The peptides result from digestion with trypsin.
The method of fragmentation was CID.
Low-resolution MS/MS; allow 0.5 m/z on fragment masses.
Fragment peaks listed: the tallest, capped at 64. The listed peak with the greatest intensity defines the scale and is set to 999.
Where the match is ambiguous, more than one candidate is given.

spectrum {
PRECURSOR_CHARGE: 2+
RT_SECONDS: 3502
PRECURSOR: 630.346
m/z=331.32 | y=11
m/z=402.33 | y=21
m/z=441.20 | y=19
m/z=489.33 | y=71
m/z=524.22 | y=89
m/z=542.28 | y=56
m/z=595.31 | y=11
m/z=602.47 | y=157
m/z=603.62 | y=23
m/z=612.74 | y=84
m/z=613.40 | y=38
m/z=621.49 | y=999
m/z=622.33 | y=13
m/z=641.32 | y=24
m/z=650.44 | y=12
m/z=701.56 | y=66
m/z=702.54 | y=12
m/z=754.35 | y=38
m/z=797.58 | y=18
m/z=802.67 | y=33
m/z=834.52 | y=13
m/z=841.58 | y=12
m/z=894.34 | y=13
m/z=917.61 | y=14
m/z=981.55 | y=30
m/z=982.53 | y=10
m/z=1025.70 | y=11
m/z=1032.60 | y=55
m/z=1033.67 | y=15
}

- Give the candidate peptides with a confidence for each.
  QVDDTVLSALAK (99%)

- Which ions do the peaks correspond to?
  - 331.32: y3
- 402.33: y4
- 441.20: b4-NH3
- 489.33: y5
- 542.28: b5-NH3
- 602.47: y6
- 603.62: y6 iso1
- 621.49: prec-H2O²⁺
- 641.32: b6-NH3
- 701.56: y7
- 702.54: y7 iso1
- 754.35: b7-NH3
- 802.67: y8
- 1032.60: y10
- 1033.67: y10 iso1

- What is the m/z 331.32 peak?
  m/z 331.32 is identified as y3, representing the last 3 residues (LAK), charge 1+.

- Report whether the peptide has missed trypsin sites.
  No, none.